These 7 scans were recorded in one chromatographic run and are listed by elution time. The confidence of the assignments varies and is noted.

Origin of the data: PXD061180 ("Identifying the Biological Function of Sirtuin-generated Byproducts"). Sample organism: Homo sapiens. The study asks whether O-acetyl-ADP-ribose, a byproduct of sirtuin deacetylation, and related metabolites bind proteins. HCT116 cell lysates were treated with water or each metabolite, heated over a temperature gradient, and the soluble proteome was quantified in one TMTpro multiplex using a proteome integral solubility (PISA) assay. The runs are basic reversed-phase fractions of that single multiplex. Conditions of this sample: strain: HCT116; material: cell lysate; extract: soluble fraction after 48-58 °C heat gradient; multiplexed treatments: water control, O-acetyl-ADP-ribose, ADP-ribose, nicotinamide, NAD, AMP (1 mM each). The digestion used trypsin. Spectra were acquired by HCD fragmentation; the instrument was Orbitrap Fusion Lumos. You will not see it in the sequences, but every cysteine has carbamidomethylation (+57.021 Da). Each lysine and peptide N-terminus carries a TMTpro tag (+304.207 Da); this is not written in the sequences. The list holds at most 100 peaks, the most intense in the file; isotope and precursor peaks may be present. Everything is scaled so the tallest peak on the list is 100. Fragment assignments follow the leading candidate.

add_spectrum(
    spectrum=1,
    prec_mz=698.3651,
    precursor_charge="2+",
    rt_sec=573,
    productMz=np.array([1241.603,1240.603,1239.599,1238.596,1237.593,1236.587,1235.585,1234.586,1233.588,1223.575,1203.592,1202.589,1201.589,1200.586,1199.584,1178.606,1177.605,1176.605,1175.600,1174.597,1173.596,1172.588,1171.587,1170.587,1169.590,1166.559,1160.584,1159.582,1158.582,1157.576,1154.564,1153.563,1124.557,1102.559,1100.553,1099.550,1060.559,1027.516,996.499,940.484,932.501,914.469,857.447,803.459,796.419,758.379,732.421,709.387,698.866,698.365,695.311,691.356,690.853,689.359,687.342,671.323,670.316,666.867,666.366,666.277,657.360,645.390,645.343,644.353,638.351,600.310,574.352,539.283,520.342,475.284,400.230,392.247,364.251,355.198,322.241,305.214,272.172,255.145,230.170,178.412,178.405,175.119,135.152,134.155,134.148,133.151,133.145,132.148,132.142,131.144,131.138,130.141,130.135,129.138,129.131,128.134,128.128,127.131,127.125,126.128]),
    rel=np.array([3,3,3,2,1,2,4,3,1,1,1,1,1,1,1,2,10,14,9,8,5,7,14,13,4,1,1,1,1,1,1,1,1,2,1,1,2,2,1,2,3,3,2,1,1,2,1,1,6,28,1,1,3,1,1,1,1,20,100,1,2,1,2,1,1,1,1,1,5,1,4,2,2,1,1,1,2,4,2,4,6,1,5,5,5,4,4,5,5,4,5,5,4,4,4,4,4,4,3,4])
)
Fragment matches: 175.119: y1, 272.172: y2, 400.230: y3, 600.310: y5, 687.342: y6, 758.379: y7, 857.447: y8, 392.247: b1, 539.283: b2, 638.351: b3, 709.387: b4, 796.419: b5, 996.499: b7, 1124.557: b8, 255.145: y2-NH3, 670.316: y6-NH3, 940.484: y9-CH4SO, 475.284: b2-CH4SO, 574.352: b3-CH4SO, 645.390: b4-CH4SO, 732.421: b5-CH4SO, 803.459: b6-CH4SO, 932.501: b7-CH4SO, 1060.559: b8-CH4SO, 1203.592: b9-H2O, 364.251: a1, 666.366: precursor-CH4SO++, 689.359: precursor-H2O++, 698.365: precursor++, 305.214: cleaved tag, 126.128: reporter, 127.125: reporter, 127.131: reporter, 128.128: reporter, 128.134: reporter, 129.131: reporter, 129.138: reporter, 130.135: reporter, 130.141: reporter, 131.138: reporter, 131.144: reporter, 132.142: reporter, 132.148: reporter, 133.145: reporter, 133.151: reporter, 134.148: reporter, 134.155: reporter, 135.152: reporter, 666.867: precursor-CH4SO++ isotope, 698.866: precursor++ isotope
Interpretation: SM(+15.99)VASAEQPR (0.90)
PTMs: oxidation on M2
Molecular formula: C51[13C]7H99N15[15N]2O20S
Mass error: +0.6 ppm
Cleavages seen: 8 of 9
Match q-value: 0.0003
Termini: one end was not made by the enzyme
Residues the ladder does not order: A6-E7

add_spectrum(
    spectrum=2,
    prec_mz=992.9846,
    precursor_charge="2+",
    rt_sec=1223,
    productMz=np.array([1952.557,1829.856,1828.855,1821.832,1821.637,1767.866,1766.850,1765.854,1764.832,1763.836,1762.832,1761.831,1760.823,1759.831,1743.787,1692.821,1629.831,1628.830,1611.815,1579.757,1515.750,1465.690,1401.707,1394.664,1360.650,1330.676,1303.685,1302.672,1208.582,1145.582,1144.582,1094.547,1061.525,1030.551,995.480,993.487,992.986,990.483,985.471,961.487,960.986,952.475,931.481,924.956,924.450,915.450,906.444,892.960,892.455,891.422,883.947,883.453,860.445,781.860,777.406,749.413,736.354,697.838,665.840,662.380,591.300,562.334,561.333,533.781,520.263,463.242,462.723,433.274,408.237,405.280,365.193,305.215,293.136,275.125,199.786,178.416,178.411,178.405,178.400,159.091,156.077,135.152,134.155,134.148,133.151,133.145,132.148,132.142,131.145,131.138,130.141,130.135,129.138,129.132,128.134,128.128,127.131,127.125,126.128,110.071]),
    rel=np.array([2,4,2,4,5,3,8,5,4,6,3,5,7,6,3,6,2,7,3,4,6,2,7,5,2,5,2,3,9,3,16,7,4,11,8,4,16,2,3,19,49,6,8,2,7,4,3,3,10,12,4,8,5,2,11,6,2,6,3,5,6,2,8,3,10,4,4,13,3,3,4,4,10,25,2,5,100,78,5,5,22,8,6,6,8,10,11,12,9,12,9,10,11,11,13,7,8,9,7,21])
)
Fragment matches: 156.077: y1, 293.136: y2, 463.242: y4, 520.263: y5, 591.300: y6, 891.422: y8, 990.483: y9, 1061.525: y10, 433.274: b1, 561.333: b2, 662.380: b3, 777.406: b4, 924.450: b5, 995.480: b6, 1094.547: b7, 1208.582: b8, 1394.664: b9, 1579.757: b12, 1692.821: b13, 915.450: b14++, 275.125: y2-H2O, 860.445: b5-CH4SO, 931.481: b6-CH4SO, 1030.551: b7-CH4SO, 1330.676: b9-CH4SO, 1401.707: b10-CH4SO, 1515.750: b12-CH4SO, 1628.830: b13-CH4SO, 405.280: a1, 749.413: a4, 960.986: precursor-CH4SO++, 992.986: precursor++, 365.193: internal-GGLH, 110.071: imm(H), 159.091: imm(W), 305.215: cleaved tag, 126.128: reporter, 127.125: reporter, 127.131: reporter, 128.128: reporter, 128.134: reporter, 129.132: reporter, 129.138: reporter, 130.135: reporter, 130.141: reporter, 131.138: reporter, 131.145: reporter, 132.142: reporter, 132.148: reporter, 133.145: reporter, 133.151: reporter, 134.148: reporter, 134.155: reporter, 135.152: reporter, 562.334: b2 isotope, 961.487: precursor-CH4SO++ isotope, 993.487: precursor++ isotope, 1629.831: b13-CH4SO isotope
Interpretation: QQTDM(+15.99)AVNWAGGLHH (0.99)
PTMs: oxidation on M5
Molecular formula: C79[13C]7H130N24[15N]2O26S
Mass error: +0.0 ppm
Cleavages seen: 14 of 14
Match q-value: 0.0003
Termini: one end was not made by the enzyme
Residues the ladder does not order: none

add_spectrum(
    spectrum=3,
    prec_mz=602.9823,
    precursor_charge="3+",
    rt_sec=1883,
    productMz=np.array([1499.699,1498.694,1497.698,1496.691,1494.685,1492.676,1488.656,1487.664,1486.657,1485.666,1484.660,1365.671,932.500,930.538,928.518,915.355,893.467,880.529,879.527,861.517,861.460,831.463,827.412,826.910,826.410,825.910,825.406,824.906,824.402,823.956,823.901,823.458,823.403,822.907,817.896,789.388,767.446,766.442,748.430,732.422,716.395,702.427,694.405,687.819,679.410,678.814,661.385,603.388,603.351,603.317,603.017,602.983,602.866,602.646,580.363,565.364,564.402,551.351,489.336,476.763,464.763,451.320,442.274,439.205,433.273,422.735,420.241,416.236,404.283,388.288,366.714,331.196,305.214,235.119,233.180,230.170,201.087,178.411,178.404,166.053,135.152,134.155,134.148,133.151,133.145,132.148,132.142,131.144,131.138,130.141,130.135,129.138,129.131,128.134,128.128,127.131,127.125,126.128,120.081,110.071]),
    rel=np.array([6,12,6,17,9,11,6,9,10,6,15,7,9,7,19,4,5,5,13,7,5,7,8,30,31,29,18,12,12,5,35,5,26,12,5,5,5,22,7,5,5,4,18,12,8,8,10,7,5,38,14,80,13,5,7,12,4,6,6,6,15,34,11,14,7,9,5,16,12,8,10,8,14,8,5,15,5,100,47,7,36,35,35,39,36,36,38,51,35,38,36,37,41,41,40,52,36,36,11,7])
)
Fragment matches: 451.320: y1, 439.205: y4++, 1365.671: y8, 442.274: b1, 702.427: b3, 930.538: b5, 678.814: b8++, 602.983: precursor+++, 110.071: imm(H), 120.081: imm(F), 305.214: cleaved tag, 126.128: reporter, 127.125: reporter, 127.131: reporter, 128.128: reporter, 128.134: reporter, 129.131: reporter, 129.138: reporter, 130.135: reporter, 130.141: reporter, 131.138: reporter, 131.144: reporter, 132.142: reporter, 132.148: reporter, 133.145: reporter, 133.151: reporter, 134.148: reporter, 134.155: reporter, 135.152: reporter, 603.317: precursor+++ isotope
Interpretation: HFILDECDK plus a sodium ion in place of a proton (+21.982 Da), site not determined (0.40)

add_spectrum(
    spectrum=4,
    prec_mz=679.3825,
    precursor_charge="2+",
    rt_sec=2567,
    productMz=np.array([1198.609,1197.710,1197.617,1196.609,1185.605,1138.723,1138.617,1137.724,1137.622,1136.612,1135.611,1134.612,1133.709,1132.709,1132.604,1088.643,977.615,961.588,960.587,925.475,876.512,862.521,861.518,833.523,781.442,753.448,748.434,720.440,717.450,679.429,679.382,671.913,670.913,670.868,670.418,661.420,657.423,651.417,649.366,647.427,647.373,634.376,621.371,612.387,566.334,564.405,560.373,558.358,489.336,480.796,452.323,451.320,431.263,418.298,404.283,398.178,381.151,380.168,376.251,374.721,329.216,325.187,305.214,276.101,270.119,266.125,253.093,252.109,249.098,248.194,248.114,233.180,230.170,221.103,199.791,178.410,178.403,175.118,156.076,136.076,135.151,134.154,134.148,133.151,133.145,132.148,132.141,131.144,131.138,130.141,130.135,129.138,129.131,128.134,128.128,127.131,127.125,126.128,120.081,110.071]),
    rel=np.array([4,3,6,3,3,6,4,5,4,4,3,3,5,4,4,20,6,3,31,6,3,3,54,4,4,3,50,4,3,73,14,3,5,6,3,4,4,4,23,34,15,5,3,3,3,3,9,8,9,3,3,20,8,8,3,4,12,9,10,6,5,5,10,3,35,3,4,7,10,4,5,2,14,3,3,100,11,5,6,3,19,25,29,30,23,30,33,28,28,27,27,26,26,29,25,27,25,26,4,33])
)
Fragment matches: 270.119: y2, 398.178: y3, 376.251: b1, 489.336: b2, 649.366: b3, 748.434: b4, 861.518: b5, 960.587: b6, 1088.643: b7, 252.109: y2-H2O, 253.093: y2-NH3, 380.168: y3-H2O, 381.151: y3-NH3, 621.371: a3, 720.440: a4, 833.523: a5, 670.868: precursor-NH3++, 679.382: precursor++, 110.071: imm(H), 305.214: cleaved tag, 126.128: reporter, 127.125: reporter, 127.131: reporter, 128.128: reporter, 128.134: reporter, 129.131: reporter, 129.138: reporter, 130.135: reporter, 130.141: reporter, 131.138: reporter, 131.144: reporter, 132.141: reporter, 132.148: reporter, 133.145: reporter, 133.151: reporter, 134.148: reporter, 134.154: reporter, 135.151: reporter, 862.521: b5 isotope, 961.588: b6 isotope
Interpretation: ALCVLVQHN (0.99)
PTMs: only the fixed ones
Molecular formula: C53[13C]7H101N15[15N]2O16S
Mass error: -0.3 ppm
Cleavages seen: 7 of 8
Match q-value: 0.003
Termini: one end was not made by the enzyme
Residues the ladder does not order: H8-N9

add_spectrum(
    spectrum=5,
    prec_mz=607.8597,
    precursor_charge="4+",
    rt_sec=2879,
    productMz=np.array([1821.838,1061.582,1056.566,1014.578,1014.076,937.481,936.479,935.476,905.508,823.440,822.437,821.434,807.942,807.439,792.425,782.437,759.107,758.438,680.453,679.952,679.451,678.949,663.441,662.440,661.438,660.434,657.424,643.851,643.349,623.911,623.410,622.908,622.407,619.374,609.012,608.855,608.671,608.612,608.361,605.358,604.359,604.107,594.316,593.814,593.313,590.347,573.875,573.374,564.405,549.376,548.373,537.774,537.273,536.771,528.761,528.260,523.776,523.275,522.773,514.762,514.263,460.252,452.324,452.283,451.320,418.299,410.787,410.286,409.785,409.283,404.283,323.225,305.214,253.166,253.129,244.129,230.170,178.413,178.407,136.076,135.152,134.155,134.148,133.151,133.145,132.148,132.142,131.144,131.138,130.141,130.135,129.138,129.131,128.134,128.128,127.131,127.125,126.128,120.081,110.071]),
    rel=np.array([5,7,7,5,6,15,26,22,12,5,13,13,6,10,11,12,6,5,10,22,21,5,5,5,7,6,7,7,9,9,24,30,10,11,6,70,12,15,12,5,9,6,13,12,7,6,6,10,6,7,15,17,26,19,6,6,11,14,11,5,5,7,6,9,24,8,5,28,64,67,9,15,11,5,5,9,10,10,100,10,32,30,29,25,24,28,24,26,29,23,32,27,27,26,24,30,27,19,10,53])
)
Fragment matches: 451.320: y1, 548.373: y2, 409.283: y4++, 622.407: y8++, 678.949: y9++, 404.283: b1, 821.434: b6, 935.476: b7, 536.771: b8++, 593.313: b9++, 528.260: b8-NH3++, 110.071: imm(H), 305.214: cleaved tag, 126.128: reporter, 127.125: reporter, 127.131: reporter, 128.128: reporter, 128.134: reporter, 129.131: reporter, 129.138: reporter, 130.135: reporter, 130.141: reporter, 131.138: reporter, 131.144: reporter, 132.142: reporter, 132.148: reporter, 133.145: reporter, 133.151: reporter, 134.148: reporter, 134.155: reporter, 135.152: reporter, 409.785: y4++ isotope, 410.286: y4++ 2nd isotope, 410.787: y4++ 3rd isotope, 452.324: y1 isotope, 528.761: b8-NH3++ isotope, 549.376: y2 isotope, 822.437: b6 isotope, 823.440: b6 2nd isotope, 936.479: b7 isotope, 937.481: b7 2nd isotope
Interpretation: VSGGTDNHLVLVDLRPK (0.99)
PTMs: only the fixed ones
Molecular formula: C95[13C]14H184N26[15N]4O31
Mass error: +0.1 ppm
Cleavages seen: 8 of 16
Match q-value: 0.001
Termini: one end was not made by the enzyme
Residues the ladder does not order: S2-D6, V10-D13, L14-R15

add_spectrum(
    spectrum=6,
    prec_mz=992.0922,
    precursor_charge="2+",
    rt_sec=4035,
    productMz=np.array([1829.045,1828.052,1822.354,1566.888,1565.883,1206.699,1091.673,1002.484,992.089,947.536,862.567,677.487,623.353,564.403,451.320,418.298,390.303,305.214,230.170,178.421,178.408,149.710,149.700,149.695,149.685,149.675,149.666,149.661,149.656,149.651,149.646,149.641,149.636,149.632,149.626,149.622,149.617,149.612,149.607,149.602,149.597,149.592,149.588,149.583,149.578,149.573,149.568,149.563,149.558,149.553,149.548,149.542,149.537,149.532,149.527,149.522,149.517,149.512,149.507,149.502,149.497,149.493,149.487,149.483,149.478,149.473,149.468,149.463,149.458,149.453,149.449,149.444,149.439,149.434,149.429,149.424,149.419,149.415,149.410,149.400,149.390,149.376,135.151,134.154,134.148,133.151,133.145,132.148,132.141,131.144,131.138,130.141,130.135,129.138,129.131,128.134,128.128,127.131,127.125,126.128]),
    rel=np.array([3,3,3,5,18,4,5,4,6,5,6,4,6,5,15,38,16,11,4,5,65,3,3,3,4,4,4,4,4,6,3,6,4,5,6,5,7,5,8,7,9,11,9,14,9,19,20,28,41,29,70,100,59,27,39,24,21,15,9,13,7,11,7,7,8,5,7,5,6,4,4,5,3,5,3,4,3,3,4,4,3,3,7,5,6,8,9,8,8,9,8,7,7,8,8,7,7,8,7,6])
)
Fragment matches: 451.320: y1, 564.403: y2, 677.487: y3, 862.567: y5, 1091.673: y7, 1206.699: y8, 1565.883: y11, 418.298: b1, 390.303: a1, 992.089: precursor++, 305.214: cleaved tag, 126.128: reporter, 127.125: reporter, 127.131: reporter, 128.128: reporter, 128.134: reporter, 129.131: reporter, 129.138: reporter, 130.135: reporter, 130.141: reporter, 131.138: reporter, 131.144: reporter, 132.141: reporter, 132.148: reporter, 133.145: reporter, 133.151: reporter, 134.148: reporter, 134.154: reporter, 135.151: reporter, 1566.888: y11 isotope
Interpretation: IPYVDTQGQLIK (0.85)
PTMs: only the fixed ones
Molecular formula: C79[13C]14H153N17[15N]4O25
Mass error: +0.0 ppm
Cleavages seen: 7 of 11
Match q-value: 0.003
Residues the ladder does not order: P2-V4, T6-Q7, G8-Q9

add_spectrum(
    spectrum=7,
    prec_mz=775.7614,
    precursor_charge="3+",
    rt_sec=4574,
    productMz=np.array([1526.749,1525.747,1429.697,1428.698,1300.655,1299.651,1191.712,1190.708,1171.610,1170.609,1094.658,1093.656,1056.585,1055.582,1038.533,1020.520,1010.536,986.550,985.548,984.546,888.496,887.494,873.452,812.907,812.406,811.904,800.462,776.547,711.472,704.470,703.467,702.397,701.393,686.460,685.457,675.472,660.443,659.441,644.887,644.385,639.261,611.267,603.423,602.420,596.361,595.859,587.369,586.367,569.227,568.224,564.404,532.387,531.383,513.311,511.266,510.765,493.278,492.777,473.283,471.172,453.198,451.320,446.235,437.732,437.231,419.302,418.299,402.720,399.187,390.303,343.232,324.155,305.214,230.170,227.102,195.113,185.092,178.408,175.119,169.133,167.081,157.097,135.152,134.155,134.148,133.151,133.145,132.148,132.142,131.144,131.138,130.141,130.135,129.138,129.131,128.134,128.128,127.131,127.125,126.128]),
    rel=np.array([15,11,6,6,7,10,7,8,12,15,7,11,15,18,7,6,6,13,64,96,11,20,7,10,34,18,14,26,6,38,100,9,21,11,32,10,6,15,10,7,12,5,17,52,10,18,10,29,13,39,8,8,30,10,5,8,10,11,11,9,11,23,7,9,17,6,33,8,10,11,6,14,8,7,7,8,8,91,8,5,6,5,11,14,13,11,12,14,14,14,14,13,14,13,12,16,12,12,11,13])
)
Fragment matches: 175.119: y1, 473.283: y4, 586.367: y5, 701.393: y6, 800.462: y7, 887.494: y8, 984.546: y9, 492.777: y9++, 1055.582: y10, 1170.609: y11, 1299.651: y12, 1428.698: y13, 1525.747: y14, 811.904: y15++, 418.299: b1, 531.383: b2, 602.420: b3, 703.467: b4, 685.457: b4-H2O, 390.303: a1, 675.472: a4, 157.097: internal-PS-CO, 167.081: internal-PS-H2O, 185.092: internal-PS, 195.113: internal-PP, 227.102: internal-PQ(+0.98), 324.155: internal-PPQ(+0.98), 399.187: internal-PSVD, 453.198: internal-PPQ(+0.98)E, 471.172: internal-PQ(+0.98)ED, 568.224: internal-PPQ(+0.98)ED, 639.261: internal-PPQ(+0.98)EDA, 305.214: cleaved tag, 126.128: reporter, 127.125: reporter, 127.131: reporter, 128.128: reporter, 128.134: reporter, 129.131: reporter, 129.138: reporter, 130.135: reporter, 130.141: reporter, 131.138: reporter, 131.144: reporter, 132.142: reporter, 132.148: reporter, 133.145: reporter, 133.151: reporter, 134.148: reporter, 134.155: reporter, 135.152: reporter, 419.302: b1 isotope, 493.278: y9++ isotope, 532.387: b2 isotope, 569.227: internal-PPQ(+0.98)ED isotope, 587.369: y5 isotope, 603.423: b3 isotope, 686.460: b4-H2O isotope, 702.397: y6 isotope, 704.470: b4 isotope, 812.406: y15++ isotope, 812.907: y15++ 2nd isotope, 888.496: y8 isotope, 985.548: y9 isotope, 986.550: y9 2nd isotope, 1056.585: y10 isotope, 1171.610: y11 isotope, 1300.655: y12 isotope, 1429.697: y13 isotope, 1526.749: y14 isotope
Interpretation: ILATPPQ(+0.98)EDAPSVDIANIR (0.98)
PTMs: deamidation on Q7
Molecular formula: C96[13C]7H170N24[15N]2O34
Mass error: +3.2 ppm
Cleavages seen: 16 of 18
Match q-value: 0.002
Residues the ladder does not order: A16-I18